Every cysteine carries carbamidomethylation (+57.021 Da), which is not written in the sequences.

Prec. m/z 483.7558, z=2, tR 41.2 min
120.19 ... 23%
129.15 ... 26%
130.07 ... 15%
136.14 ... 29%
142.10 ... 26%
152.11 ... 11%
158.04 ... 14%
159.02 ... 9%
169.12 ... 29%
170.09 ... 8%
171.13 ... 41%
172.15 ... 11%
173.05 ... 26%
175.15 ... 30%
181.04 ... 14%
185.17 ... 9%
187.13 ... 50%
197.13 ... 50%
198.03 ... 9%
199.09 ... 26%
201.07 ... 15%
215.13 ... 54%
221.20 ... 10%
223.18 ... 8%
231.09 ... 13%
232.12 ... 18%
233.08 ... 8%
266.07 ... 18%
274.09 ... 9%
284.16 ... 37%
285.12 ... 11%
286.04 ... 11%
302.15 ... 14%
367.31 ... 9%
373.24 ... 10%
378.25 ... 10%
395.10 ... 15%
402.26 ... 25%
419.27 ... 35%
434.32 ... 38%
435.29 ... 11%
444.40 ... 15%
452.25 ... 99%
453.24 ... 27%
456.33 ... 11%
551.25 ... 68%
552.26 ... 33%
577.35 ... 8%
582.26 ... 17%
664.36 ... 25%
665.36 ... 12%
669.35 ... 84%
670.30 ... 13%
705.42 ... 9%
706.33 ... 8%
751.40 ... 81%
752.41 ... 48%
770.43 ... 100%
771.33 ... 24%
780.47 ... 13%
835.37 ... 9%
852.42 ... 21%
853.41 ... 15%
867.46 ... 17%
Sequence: VPTSYPFR (99%)
Modified residues: none
Chemical formula: C46H67N11O12
Precursor error: -0.0 ppm
Share of listed intensity explained: 33%
Cleavages seen: 6 of 7
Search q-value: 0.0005
Protein match: 4-aminobutyrate aminotransferase (gabT, I7FWM6)
Species: Mycolicibacterium smegmatis
Order taken from the database: P6-F7
Assigned peaks: 175.15 y1 | 419.27 y3 | 582.26 y4 | 669.35 y5 | 770.43 y6 | 867.46 y7 | 434.32 y7++ | 197.13 b2 | 402.26 y3-NH3 | 367.31 b4-H2O | 169.12 a2 | 120.19 imm F | 136.14 imm Y | 670.30 y5 M+1 | 771.33 y6 M+1

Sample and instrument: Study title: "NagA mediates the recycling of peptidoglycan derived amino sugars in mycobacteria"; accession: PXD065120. The biological material was derived from Mycolicibacterium smegmatis. Sample conditions: material: whole cells; medium: Middlebrook 7H9; time: mid-exponential phase (OD600 0.8); genotype: nagA deletion mutant. Digestion enzyme: trypsin. The mass spectrometer used for acquisition was Orbitrap Fusion. MS2 resolution: low (0.5 m/z tolerance).